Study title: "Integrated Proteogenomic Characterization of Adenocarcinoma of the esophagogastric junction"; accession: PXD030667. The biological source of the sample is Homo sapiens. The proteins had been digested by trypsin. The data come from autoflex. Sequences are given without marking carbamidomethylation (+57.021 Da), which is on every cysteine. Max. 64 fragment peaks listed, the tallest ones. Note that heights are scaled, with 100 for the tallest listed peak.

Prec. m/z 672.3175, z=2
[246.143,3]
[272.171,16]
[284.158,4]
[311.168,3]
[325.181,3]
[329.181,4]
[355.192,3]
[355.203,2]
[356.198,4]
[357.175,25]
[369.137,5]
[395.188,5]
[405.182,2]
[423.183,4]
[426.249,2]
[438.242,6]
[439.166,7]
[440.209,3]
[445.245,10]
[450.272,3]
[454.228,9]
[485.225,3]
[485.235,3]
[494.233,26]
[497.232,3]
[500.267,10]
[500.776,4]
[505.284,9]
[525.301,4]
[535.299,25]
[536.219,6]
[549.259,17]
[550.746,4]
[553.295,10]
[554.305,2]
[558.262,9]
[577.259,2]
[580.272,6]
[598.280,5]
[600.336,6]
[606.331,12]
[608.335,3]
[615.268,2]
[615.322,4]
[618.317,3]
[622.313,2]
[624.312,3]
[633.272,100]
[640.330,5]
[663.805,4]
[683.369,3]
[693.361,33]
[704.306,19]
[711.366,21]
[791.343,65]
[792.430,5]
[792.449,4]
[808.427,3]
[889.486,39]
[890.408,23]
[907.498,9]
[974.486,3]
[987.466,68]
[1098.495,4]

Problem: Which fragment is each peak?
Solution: 272.171 = y2 | 284.158 = PVS internal | 329.181 = a3 | 357.175 = b3 | 438.242 = y4-H3PO4 | 439.166 = y3 | 440.209 = DQPV internal | 445.245 = y9-H3PO4^2 | 454.228 = b4 | 485.235 = y9-H2O^2 | 494.233 = y9^2 | 525.301 = a5 | 535.299 = y5-H3PO4 | 536.219 = y4 | 549.259 = y10-H2O^2 | 553.295 = b5 | 558.262 = y10^2 | 606.331 = y6-H3PO4 | 615.268 = y5-H2O | 622.313 = b6-H2O | 633.272 = y5 | 640.330 = b6 | 663.805 = parent-NH3^2 | 683.369 = a7 | 693.361 = b7-H2O | 704.306 = y6 | 711.366 = b7 | 791.343 = y7 | 792.430 = y8-H3PO4 | 889.486 = y9-H3PO4 | 890.408 = y8 | 974.486 = b10-H3PO4 | 987.466 = y9 | 1098.495 = y10-NH3

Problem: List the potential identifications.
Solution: LDQPVSAPPS[+79.9663]PR
Match confidence: confident

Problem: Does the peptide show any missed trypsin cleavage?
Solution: Zero.

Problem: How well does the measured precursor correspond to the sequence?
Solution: We calculate m/z 672.3214, so the error is -5.8 ppm.

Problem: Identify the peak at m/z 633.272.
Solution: At m/z 633.272 the ion is y5, which denotes the last 5 residues (PPSPR), charge 1+.